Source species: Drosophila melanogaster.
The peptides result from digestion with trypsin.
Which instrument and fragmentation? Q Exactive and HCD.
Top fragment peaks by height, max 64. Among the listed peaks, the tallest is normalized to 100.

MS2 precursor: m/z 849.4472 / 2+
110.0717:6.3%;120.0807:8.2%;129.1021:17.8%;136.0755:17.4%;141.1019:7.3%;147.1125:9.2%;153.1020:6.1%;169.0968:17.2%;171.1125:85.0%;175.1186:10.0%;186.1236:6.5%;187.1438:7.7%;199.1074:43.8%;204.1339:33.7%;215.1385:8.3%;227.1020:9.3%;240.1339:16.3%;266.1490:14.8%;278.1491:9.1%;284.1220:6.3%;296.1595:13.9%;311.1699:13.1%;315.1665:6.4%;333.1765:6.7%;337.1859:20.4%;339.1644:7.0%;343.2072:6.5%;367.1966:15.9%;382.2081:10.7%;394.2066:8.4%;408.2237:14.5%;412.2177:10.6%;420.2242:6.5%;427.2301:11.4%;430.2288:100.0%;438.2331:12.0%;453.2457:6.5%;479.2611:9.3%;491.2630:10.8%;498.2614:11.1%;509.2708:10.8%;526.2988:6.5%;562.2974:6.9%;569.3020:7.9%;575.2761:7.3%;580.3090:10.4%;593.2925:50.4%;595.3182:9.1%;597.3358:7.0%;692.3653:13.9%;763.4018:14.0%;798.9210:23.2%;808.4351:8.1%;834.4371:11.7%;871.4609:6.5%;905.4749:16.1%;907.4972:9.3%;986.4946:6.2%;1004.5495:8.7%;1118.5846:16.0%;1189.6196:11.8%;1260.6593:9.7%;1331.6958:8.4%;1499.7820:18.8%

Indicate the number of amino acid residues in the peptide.
The peptide has 19 residues.

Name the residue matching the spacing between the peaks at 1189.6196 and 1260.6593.
Subtraction gives 71.0397, which matches the residue mass of alanine (A) (71.0371).

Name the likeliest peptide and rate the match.
1. TPPAAAAGGVAAAVYPEGK (confidence 0.99)

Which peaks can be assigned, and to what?
y1-H2O 129.10, immonium Y 136.08, PA-CO internal 141.10, y1 147.11, PA internal 169.10, a2 171.11, y2-H2O 186.12, b2 199.11, y2 204.13, PE internal 227.10, PAA internal 240.13, PPA internal 266.15, b3-H2O 278.15, PEG internal 284.12, b3 296.16, PAAA internal 311.17, y3-H2O 315.17, y3 333.18, PPAA internal 337.19, b4 367.20, PAAAA internal 382.21, PPAAA internal 408.22, y4-H2O 412.22, b5-H2O 420.22, y4 430.23, b5 438.23, PPAAAA internal 479.26, b6-H2O 491.26, b6 509.27, b7-H2O 562.30, y5-H2O 575.28, b7 580.31, y5 593.29, y13^2 595.32, y6 692.37, y7 763.40, y18^2 798.92, y8 834.44, y9 905.47, y10 1004.55, y12 1118.58, y13 1189.62, y14 1260.66, y15 1331.70, y17 1499.78